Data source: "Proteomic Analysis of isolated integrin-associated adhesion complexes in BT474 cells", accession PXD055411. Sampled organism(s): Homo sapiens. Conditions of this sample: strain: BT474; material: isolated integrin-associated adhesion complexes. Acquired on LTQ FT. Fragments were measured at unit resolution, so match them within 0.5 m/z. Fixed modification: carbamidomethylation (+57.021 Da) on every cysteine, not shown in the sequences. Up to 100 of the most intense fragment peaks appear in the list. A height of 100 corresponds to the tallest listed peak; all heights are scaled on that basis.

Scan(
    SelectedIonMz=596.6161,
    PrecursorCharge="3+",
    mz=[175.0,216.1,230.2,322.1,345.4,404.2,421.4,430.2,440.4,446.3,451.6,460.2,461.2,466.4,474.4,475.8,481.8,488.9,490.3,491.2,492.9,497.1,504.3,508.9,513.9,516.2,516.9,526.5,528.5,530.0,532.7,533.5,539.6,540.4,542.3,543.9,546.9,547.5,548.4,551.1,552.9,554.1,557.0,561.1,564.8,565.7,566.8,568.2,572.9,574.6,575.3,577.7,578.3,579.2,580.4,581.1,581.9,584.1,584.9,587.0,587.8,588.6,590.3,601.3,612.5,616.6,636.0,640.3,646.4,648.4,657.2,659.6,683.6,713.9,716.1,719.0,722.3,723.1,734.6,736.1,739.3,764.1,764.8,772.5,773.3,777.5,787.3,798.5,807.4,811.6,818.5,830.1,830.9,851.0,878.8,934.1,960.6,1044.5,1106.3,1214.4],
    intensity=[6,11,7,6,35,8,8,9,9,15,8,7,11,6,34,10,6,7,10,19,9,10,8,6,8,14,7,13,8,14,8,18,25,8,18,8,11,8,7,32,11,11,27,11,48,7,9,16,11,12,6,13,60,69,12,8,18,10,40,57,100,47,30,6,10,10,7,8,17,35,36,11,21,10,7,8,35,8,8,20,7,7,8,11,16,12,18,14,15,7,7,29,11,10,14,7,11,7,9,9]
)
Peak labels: 216.1 is b2 | 345.4 is b3 | 474.4 is b4 | 533.5 is y4 | 542.3 is y9^2 | 648.4 is b6 | 722.3 is y13^2 | 787.3 is y14^2 | 798.5 is y6 | 807.4 is b15^2 | 851.0 is y15^2
Shortlist: {"SKEESSGTP[Oxidation]AHQMNLR": "high, 98%"}
Mods: oxidation on P9
Molecular formula: C71H118N24O28S
Mass error: -0.2 ppm
Intensity explained: 15%
Source protein: Fermitin family homolog 2 (FERMT2, Q96AC1)
Taxon: Homo sapiens
Measured neutral mass: 1786.826 Da